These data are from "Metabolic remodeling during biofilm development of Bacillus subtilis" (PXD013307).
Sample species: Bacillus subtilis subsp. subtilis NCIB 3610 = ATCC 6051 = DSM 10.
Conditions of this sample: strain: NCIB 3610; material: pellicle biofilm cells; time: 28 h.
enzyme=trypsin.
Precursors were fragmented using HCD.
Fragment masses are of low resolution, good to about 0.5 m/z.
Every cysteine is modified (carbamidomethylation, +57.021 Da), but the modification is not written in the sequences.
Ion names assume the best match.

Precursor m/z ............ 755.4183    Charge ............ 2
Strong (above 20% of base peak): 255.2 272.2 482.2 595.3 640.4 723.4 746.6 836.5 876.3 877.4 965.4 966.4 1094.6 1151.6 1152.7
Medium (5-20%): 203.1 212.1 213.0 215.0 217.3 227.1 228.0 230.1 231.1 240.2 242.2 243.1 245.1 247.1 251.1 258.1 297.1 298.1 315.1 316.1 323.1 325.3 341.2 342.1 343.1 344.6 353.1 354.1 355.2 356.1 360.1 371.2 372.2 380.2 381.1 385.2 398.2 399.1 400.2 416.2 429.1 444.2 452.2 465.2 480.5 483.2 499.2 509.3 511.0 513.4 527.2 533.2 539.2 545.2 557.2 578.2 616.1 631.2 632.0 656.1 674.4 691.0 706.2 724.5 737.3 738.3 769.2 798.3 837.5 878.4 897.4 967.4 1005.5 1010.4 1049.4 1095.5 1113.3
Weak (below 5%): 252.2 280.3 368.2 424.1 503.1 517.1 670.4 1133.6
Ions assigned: y(2)+ +PR 272.2, y(3)+ +L 385.2, y(4)+ +P 482.2, y(5)+ +L 595.3, y(6)+ +Q 723.4, y(7)+ +L 836.5, y(8)+ +E 965.4, y(9)+ +E 1094.6, y(10)+ +G 1151.6, y(11)++ +K 640.4, y(12)++ +T 691.0, b(4)+ 416.2, b(5)+ +E 545.2, y(3)-NH3+ 368.2, y(4)-NH3+ 465.2, y(10)-H2O+ 1133.6, b(2)-H2O+ 213.0, b(3)-H2O+ 341.2, b(4)-H2O+ 398.2, b(5)-H2O+ 527.2, b(6)-H2O+ 656.1, b(8)-H2O+ 897.4, b(9)-H2O+ 1010.4, a(2)+ 203.1, a(5)+ 517.1, precursor-H2O++ 746.6, y(4)+ 13C 483.2, y(6)+ 13C 724.5, y(7)+ 13C 837.5, y(8)+ 13C 966.4, y(9)+ 13C 1095.5, y(10)+ 13C 1152.7
Hits:
- ETKGEELQLPLPR | confident
Modified residues: none; Elemental formula: C66H112N18O22; Precursor error: +1.4 ppm; Intensity explained: 59%; Bond coverage: 11 of 12; Source protein: Aspartate--tRNA(Asp/Asn) ligase (aspS, O32038); Residues whose order the peaks leave open: P12-R13